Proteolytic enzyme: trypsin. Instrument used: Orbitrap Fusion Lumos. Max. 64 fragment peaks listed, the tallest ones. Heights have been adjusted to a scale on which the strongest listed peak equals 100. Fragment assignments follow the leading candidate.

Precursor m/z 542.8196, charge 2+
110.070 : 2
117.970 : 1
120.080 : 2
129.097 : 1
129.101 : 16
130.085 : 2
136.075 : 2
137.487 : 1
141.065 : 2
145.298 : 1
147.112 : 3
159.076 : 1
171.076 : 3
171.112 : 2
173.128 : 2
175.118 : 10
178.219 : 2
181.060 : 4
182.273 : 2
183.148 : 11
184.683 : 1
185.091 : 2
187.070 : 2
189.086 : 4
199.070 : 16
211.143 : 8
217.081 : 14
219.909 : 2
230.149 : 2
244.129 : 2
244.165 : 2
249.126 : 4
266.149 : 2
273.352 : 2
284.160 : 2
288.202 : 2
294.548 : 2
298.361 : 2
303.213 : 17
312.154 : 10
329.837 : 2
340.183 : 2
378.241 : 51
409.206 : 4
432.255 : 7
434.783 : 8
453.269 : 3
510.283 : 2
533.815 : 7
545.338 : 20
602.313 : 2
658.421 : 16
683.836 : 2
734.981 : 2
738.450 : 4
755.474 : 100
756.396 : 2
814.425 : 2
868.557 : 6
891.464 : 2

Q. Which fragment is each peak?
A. y1 +R = 175.12, y2 +K = 303.21, y3 +E = 432.26, y4 +I = 545.34, y5 +L = 658.42, y6 +P = 755.47, y6(2+) = 378.24, y7 +L = 868.56, y7(2+) = 434.78, b2 +ES = 217.08, y6-17 = 738.45, b2-18 = 199.07, b3-18 = 312.15, b4-18 = 409.21, a2 = 189.09, prec-18(2+) = 533.82, LP-28 internal = 183.15, LP internal = 211.14, PLIE internal = 453.27

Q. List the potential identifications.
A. ESLPLIEKR, 0.99

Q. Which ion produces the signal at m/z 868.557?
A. m/z 868.557 is labelled y7, which refers to the last 7 residues (LPLIEKR), charge 1+.

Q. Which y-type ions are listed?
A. y1, y2, y3, y4, y5, y6 and y7.

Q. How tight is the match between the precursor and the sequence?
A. The m/z should be 542.8217 in theory, so the error is -3.8 ppm.

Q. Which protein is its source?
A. Alanine--tRNA ligase (alaS, A5FIP9), residues 629 to 637.